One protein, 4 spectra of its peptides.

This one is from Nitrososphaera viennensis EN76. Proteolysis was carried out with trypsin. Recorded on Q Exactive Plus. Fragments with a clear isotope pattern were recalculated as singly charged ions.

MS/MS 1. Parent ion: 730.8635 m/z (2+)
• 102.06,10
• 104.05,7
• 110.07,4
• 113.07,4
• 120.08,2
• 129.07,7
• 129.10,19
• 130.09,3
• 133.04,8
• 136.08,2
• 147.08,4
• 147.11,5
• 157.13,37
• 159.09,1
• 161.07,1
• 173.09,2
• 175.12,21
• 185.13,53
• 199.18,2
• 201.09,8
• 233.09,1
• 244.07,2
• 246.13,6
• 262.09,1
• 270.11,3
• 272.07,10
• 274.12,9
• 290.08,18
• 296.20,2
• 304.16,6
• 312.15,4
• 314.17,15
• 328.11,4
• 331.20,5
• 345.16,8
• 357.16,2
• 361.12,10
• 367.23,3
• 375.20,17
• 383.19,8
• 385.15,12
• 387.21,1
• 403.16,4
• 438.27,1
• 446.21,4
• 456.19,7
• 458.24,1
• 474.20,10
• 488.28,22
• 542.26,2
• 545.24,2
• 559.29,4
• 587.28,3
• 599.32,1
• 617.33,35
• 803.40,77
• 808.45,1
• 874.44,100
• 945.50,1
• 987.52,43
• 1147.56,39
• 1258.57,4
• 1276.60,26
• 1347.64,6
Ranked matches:
1) LAEC[Carbamidomethyl]LAWELAER 99%
Marked peaks: 102.06 imm(E); 133.04 imm(C(cam)); 157.13 a2; 159.09 imm(W); 173.09 internal AE-CO; 175.12 y1; 185.13 b2; 201.09 internal AE; 246.13 internal C[Carbamidomethyl]L-CO; 262.09 internal EC[Carbamidomethyl]-CO; 272.07 internal EC[Carbamidomethyl]-H2O; 274.12 internal C[Carbamidomethyl]L; 290.08 internal EC[Carbamidomethyl]; 304.16 y2; 314.17 b3; 345.16 internal C[Carbamidomethyl]LA; 361.12 internal AEC[Carbamidomethyl]; 375.20 y3; 385.15 internal EC[Carbamidomethyl]L-H2O; 403.16 internal EC[Carbamidomethyl]L; 446.21 a4; 456.19 b4-H2O; 474.20 b4; 488.28 y4; 559.29 a5; 587.28 b5; 599.32 y5-H2O; 617.33 y5; 803.40 y6; 874.44 y7; 987.52 y8; 1147.56 y9; 1276.60 y10; 1347.64 y11

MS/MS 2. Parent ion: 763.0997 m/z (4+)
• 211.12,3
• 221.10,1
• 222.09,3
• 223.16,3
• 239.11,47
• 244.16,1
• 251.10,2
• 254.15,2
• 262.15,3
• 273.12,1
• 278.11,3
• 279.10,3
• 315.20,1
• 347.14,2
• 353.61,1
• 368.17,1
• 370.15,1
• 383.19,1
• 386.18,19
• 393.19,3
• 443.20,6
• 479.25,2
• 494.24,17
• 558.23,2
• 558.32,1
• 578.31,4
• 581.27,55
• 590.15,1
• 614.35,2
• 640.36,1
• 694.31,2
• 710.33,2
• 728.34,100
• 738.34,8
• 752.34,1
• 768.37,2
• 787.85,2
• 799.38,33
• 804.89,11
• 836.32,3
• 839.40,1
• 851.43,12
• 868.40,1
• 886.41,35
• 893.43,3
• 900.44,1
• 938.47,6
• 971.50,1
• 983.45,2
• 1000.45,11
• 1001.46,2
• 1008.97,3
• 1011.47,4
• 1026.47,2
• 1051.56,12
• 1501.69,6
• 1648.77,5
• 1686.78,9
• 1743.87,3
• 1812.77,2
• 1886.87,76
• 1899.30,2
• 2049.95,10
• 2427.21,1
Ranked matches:
1) THFGPIDAVIHFTGDYDYNSAFSTMSR 99%
Marked peaks: 211.12 a2; 221.10 b2-H2O; 239.11 b2; 251.10 internal DY-CO; 262.15 y2; 273.12 internal NSA; 278.11 internal YN; 279.10 internal DY; 368.17 b3-H2O; 383.19 internal GPID; 386.18 b3; 393.19 y3; 443.20 b4; 494.24 y4; 581.27 y5; 710.33 y6-H2O; 728.34 y6; 768.37 b7; 799.38 y7; 804.89 b15 2+; 839.40 b8; 868.40 y8-H2O; 886.41 y8; 938.47 b9; 983.45 y26 3+; 1000.45 y9; 1051.56 b10; 1886.87 b17; 2049.95 b18

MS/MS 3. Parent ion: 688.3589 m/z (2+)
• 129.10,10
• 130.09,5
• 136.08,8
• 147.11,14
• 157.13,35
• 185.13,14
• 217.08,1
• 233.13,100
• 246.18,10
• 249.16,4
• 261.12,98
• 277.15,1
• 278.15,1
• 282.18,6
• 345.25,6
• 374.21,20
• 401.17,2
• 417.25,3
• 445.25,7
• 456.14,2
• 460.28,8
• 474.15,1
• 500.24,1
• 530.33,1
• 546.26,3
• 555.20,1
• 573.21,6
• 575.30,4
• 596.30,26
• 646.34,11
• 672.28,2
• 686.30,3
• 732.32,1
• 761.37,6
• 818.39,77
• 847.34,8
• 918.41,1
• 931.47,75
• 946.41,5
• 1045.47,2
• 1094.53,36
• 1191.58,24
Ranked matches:
1) ALPYLGDADDVVK 99%
Marked peaks: 129.10 y1-H2O; 130.09 y1-NH3; 136.08 imm(Y); 147.11 y1; 157.13 a2; 185.13 b2; 233.13 internal PY-CO; 246.18 y2; 249.16 internal YL-CO; 261.12 internal PY; 277.15 internal YL; 282.18 b3; 345.25 y3; 374.21 internal LPY; 401.17 internal ADDV; 417.25 a4; 445.25 b4; 460.28 y4; 546.26 internal PYLGD; 575.30 y5; 596.30 y11 2+; 646.34 y6; 761.37 y7; 818.39 y8; 931.47 y9; 1094.53 y10; 1191.58 y11

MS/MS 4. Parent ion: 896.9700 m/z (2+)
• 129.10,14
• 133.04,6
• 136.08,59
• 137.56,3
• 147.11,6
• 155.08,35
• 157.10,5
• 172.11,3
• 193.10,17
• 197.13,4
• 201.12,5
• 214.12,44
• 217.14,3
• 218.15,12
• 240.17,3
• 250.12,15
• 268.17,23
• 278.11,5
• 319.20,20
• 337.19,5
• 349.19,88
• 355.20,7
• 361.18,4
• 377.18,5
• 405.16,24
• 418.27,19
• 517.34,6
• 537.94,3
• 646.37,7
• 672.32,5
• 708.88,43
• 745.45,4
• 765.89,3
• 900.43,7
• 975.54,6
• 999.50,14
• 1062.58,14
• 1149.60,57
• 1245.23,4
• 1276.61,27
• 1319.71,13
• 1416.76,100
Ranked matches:
1) VGGYPGLSSTEVEVVTAK 99%
Marked peaks: 129.10 a2; 136.08 imm(Y); 147.11 y1; 155.08 internal PG; 157.10 b2; 201.12 y2-NH3; 214.12 b3; 218.15 y2; 268.17 internal PGL; 278.11 internal GGY; 319.20 y3; 349.19 a4; 355.20 internal PGLS; 377.18 b4; 405.16 internal SSTE; 418.27 y4; 517.34 y5; 646.37 y6; 708.88 y14 2+; 745.45 y7; 975.54 y9; 1062.58 y10; 1149.60 y11; 1276.61 b13; 1319.71 y13; 1416.76 y14

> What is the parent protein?
Glucose/ribitol dehydrogenase family protein (sdr-1, A0A060HH82).

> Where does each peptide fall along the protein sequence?
LAECLAWELAER (180-191), VGGYPGLSSTEVEVVTAK (223-240), ALPYLGDADDVVK (241-253), THFGPIDAVIHFTGDYDYNSAFSTMSR (434-460).

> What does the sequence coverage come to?
They cover 70 of 598 residues (12%).